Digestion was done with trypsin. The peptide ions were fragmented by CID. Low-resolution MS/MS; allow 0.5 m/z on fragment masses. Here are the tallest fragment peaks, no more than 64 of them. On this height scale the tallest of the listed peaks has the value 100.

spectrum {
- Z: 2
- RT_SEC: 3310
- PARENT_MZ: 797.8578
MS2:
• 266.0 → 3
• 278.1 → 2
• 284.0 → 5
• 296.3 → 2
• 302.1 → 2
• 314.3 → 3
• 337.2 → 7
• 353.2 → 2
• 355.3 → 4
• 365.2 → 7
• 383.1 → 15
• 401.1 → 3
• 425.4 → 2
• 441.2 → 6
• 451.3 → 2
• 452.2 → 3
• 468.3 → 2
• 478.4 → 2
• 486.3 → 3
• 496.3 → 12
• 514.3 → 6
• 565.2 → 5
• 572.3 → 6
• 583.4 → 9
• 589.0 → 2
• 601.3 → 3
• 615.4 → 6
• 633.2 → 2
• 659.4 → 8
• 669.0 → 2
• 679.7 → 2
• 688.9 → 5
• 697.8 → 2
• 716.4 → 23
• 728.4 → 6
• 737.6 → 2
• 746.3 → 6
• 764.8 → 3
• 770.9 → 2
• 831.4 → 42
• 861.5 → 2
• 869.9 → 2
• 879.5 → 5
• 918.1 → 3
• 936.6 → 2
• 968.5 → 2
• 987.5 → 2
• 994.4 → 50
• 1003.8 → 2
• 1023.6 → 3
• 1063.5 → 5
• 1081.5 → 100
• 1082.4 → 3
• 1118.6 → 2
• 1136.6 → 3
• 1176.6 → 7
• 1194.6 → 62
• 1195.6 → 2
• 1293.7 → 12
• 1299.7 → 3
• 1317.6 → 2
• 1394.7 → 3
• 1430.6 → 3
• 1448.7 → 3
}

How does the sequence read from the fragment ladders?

The uncharged mass of the precursor at m/z 797.8578 (2+) is 1593.701 Da.

y series (read from the C-terminus; start 19.018, water plus a proton):
y? 441.2: +422.2 = a stretch of undetermined residues
y? 572.3: +131.1 = M
y? 659.4: +87.1 = S
y? 716.4: +57.0 = G
y? 831.4: +115.0 = D
y? 994.4: +163.0 = Y
y? 1081.5: +87.1 = S
y? 1194.6: +113.1 = L/I
y? 1293.7: +99.1 = V
y? 1394.7: +101.0 = T
Last y ion to MH+: 200.0 = possibly A + E, or L/I + S, or T + V

b ladder as read from the N-terminus, with a proton (1.007) as the base:
b? 302.1: +301.1 = possibly D + W
b? 401.1: +99.0 = V
b? 514.3: +113.2 = L/I
b? 601.3: +87.0 = S
b? 879.5: +278.2 = possibly D + Y, or F + M, or M + M(+15.99)
b? 1023.6: +144.1 = possibly G + S
b? 1317.6: +294.0 = possibly F + F, or F + M(+15.99), or M + Y, or M(+15.99) + M(+15.99)
MH+ - H2O - last b ion: 259.1 = possibly C(+57.02) + V, or K/Q + M

b 1317.6 plus y 441.2 differs from the neutral mass plus two protons by 163.1 = Y

From these steps alone: <200.0>TVLSYDGSMY<259.1>. Leu and Ile weigh the same, so both are written L.

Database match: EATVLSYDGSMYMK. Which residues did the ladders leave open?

EA weighs 200.080, for the gap of 200.0.
MK weighs 259.135, for the gap of 259.1.
Peptide mass: 1593.705 Da (calculated).

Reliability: 0.95
Annotated peaks: 284.0: b3-H2O, 302.1: b3, 383.1: b4-H2O, 401.1: b4, 441.2: y3, 486.3: a5, 496.3: b5-H2O, 514.3: b5, 572.3: y4, 583.4: b6-H2O, 601.3: b6, 659.4: y5, 688.9: y12-H2O^2, 716.4: y6, 831.4: y7, 861.5: b8-H2O, 879.5: b8, 994.4: y8, 1023.6: b10, 1063.5: y9-H2O, 1081.5: y9, 1082.4: y9 M+1, 1136.6: b11-H2O, 1176.6: y10-H2O, 1194.6: y10, 1195.6: y10 M+1, 1293.7: y11, 1299.7: b12-H2O, 1317.6: b12, 1394.7: y12, 1430.6: b13-H2O